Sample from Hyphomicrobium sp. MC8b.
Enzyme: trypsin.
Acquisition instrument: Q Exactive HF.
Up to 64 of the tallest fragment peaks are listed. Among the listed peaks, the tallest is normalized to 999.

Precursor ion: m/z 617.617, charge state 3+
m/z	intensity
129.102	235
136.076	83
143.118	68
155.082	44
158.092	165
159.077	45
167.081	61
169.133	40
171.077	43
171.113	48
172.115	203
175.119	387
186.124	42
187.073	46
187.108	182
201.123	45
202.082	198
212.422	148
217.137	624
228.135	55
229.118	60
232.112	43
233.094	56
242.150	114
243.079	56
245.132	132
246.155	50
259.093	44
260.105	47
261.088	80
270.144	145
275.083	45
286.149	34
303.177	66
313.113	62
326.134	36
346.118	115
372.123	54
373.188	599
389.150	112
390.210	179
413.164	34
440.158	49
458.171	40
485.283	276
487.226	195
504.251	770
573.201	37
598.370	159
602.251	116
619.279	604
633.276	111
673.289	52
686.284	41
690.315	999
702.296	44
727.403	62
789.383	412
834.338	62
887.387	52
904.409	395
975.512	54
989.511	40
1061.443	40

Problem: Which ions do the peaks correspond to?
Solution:
  175.119 y(1)
  246.155 y(2)
  303.177 y(3)
  390.210 y(4)
  504.251 y(5)
  619.279 y(6)
  690.315 y(7)
  789.383 y(8)
  904.409 y(9)
  245.132 b(2)
  373.188 b(3)
  633.276 b(5)
  834.338 b(7)
  158.092 y(1)-NH3
  286.149 y(3)-NH3
  487.226 y(5)-NH3
  602.251 y(6)-NH3
  673.289 y(7)-NH3
  887.387 y(9)-NH3
  702.296 b(6)-H2O
  217.137 a(2)
  143.118 VA-CO internal
  159.077 AD-CO internal
  171.113 VA internal
  187.073 AD internal
  201.123 LD-CO internal
  202.082 SN internal
  228.135 NL internal
  229.118 LD internal
  232.112 QM-CO internal
  233.094 ME-CO internal
  242.150 IQ internal
  243.079 ME-H2O internal
  260.105 QM internal
  261.088 ME internal
  389.150 QME internal

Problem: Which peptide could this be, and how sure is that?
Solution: MIQMESNLDVADNSGAR (firm, 99%)

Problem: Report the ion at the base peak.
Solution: That's y(7) at m/z 690.315, in other words the last 7 residues (ADNSGAR), charge 1+.

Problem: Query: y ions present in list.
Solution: y1, y2, y3, y4, y5, y6, y7, y8 and y9.

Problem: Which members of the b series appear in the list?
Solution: b2, b3, b5 and b7.

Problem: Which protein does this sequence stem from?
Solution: Large ribosomal subunit protein uL14 (rplN, A0A1I7NCR9, Hyphomicrobium facile), residues 1 to 17.